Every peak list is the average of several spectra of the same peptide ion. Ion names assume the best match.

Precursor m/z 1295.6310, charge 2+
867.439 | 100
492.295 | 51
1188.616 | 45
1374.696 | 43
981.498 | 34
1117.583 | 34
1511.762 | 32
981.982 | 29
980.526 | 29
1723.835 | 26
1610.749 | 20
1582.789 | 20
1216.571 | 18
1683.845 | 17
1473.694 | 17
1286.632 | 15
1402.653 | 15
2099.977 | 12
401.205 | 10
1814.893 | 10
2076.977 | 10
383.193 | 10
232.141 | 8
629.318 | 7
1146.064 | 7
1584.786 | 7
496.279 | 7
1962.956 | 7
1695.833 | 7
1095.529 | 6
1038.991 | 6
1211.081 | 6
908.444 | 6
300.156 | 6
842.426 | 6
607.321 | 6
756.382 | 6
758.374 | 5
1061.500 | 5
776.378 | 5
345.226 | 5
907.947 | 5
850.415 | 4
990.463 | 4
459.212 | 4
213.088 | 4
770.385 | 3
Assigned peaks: 232.141 y2, 300.156 b3, 345.226 y3, 383.193 b4-18, 401.205 b4, 459.212 int ETID, 492.295 y4, 496.279 b5-18, 607.321 y5, 629.318 b6, 756.382 y12(2+), 758.374 b7-18, 770.385 y6, 776.378 b7, 842.426 y14(2+), 850.415 y7-17, 867.439 y7, 907.947 y15(2+), 908.444 y15(2+) iso1, 980.526 y8, 990.463 b9-18, 1038.991 y17(2+), 1061.500 b10-18, 1095.529 y18(2+), 1117.583 y9, 1146.064 y19(2+), 1188.616 y10, 1216.571 b11, 1286.632 p-18(2+), 1374.696 y11, 1402.653 b12, 1473.694 b13, 1511.762 y12, 1582.789 y13, 1610.749 b14, 1683.845 y14, 1695.833 a15, 1723.835 b15, 1814.893 y15, 2076.977 y17
Top hit: AVETIDFMTAHWAHLPYDFLGR (0.99)
Chemical formula: C121H172N30O32S | Bond coverage: 18 of 21 | Organism: Escherichia coli | Order not fixed by the main ion series: A1-E3, G21-R22

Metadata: Source species: Escherichia coli. Spectra were acquired by HCD fragmentation.